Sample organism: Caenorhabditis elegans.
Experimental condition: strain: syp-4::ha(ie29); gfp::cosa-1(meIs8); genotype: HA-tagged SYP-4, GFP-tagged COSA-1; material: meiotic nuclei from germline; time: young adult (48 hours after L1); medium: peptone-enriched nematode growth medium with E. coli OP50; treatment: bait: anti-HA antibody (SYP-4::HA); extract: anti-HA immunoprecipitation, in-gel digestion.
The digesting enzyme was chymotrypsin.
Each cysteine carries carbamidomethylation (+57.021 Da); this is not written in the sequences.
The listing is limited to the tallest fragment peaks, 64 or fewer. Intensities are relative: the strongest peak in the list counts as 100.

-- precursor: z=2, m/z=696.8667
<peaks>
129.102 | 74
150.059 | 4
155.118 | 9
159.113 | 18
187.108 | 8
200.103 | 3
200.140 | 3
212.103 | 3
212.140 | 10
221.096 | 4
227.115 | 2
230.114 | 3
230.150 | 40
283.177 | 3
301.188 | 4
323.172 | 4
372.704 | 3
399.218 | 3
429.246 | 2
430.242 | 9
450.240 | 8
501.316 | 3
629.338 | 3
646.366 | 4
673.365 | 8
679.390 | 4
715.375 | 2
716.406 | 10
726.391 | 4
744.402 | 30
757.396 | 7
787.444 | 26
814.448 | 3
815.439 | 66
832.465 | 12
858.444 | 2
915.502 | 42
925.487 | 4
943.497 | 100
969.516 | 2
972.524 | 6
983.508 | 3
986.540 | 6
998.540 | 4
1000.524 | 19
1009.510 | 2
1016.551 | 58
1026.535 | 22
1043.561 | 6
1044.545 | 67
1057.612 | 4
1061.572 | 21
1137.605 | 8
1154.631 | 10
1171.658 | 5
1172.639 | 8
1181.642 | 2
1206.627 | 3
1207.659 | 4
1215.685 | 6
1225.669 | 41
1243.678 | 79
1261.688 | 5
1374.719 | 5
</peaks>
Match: SVSRVGSAAQTKAM
Conf.: confident, 99%
Modifications: none
Mass error: -0.2 ppm
Bonds covered: 9 of 13
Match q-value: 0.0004
Organism: Caenorhabditis elegans
Precursor neutral mass: 1391.719 Da
Specificity: one end was not made by the enzyme
Order not fixed by the main ion series: S1-V2, S3-R4, V5-S7
Peak assignments: 150.059 y1, 221.096 y2, 450.240 y4, 1206.627 y12, 187.108 b2, 430.242 b4, 673.365 b7, 744.402 b8, 372.704 b8^2+, 815.439 b9, 943.497 b10, 1044.545 b11, 1172.639 b12, 1243.678 b13, 726.391 b8-H2O, 399.218 b9-H2O^2+, 925.487 b10-H2O, 1026.535 b11-H2O, 1154.631 b12-H2O, 1225.669 b13-H2O, 159.113 a2, 716.406 a8, 787.444 a9, 915.502 a10, 1016.551 a11, 1215.685 a13, 200.103 int AQ, 200.140 int KA, 212.103 int QT-H2O, 212.140 int TK-H2O, 230.114 int QT, 230.150 int TK, 283.177 int TKA-H2O, 301.188 int TKA, 429.246 int AQTK